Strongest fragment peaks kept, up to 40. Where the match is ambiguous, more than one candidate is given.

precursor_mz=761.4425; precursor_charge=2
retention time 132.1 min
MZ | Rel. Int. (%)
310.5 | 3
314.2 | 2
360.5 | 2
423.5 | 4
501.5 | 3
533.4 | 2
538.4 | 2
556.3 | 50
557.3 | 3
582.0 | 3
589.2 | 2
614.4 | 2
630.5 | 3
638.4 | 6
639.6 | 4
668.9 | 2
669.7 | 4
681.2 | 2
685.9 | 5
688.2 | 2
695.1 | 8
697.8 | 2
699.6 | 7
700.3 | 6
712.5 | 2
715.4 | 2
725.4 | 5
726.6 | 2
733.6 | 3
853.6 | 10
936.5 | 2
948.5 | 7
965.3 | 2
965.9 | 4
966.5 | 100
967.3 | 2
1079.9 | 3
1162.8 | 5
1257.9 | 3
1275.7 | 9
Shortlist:
1) LEAELPVTIPVIID (0.99)
PTMs: none
Error: +0.2 ppm
Explained intensity: 59%
Backbone bonds with an ion: 4 of 13
Protein: Probable delta-1-pyrroline-5-carboxylate dehydrogenase (SPBC24C6.04, O74766)
Observed mass: 1520.870 Da
Cleavage: one end was not made by the enzyme
Order not shown by the fragments: L1-A3, E4-L5, P6-T8, I9-I12, I13-D14
Fragment ions: 314.2 -> b_3 | 556.3 -> y_5 or b_5 | 853.6 -> b_8 | 966.5 -> y_9 | 1275.7 -> b_12

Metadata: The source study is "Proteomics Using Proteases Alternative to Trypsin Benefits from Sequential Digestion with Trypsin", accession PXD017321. Derived from Schizosaccharomyces pombe OY26. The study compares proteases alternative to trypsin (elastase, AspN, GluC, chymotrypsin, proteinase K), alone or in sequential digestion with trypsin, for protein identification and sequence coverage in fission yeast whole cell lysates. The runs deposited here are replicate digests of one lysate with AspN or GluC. Conditions of this sample: strain: oy26; material: whole cell lysate; extract: in-gel digest with GluC. The protein sample was treated with Glu-C for digestion. Precursors were fragmented using CID; instrument: LTQ Orbitrap Elite. Fragment tolerance: 0.5 m/z.